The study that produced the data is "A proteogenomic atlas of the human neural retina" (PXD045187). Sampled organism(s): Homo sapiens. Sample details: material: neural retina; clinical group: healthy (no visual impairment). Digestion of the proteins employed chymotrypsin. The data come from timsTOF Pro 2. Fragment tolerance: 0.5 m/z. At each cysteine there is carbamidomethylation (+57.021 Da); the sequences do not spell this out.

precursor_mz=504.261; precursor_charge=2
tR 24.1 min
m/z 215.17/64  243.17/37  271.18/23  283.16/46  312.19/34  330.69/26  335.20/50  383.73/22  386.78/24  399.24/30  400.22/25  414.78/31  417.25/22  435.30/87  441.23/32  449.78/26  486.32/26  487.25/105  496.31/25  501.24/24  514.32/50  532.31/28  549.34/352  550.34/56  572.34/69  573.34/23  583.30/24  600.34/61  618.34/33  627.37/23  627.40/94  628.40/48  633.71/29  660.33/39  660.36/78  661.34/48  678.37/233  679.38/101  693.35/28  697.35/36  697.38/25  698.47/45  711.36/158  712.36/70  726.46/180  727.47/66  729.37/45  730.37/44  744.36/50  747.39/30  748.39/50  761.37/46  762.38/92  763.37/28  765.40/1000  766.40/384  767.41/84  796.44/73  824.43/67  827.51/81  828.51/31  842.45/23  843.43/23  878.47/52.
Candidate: ELSENRIF
ID confidence: 99%
Next best: nothing close
Bond coverage: 7 of 7; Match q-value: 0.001; Protein match: Acidic leucine-rich nuclear phosphoprotein 32 family member B (ANP32B, Q92688); Residues: 70-77; Species: Homo sapiens; Precursor neutral mass: 1006.507 Da
Annotated peaks:
m/z 435.30: y3
m/z 549.34: y4
m/z 678.37: y5
m/z 765.40: y6
m/z 878.47: y7
m/z 243.17: b2
m/z 729.37: b6
m/z 842.45: b7
m/z 417.25: y3-H2O
m/z 532.31: y4-NH3
m/z 660.36: y5-H2O
m/z 747.39: y6-H2O
m/z 748.39: y6-NH3
m/z 312.19: b3-H2O
m/z 441.23: b4-H2O
m/z 711.36: b6-H2O
m/z 824.43: b7-H2O
m/z 215.17: a2
m/z 550.34: y4 isotope
m/z 679.38: y5 isotope
m/z 766.40: y6 isotope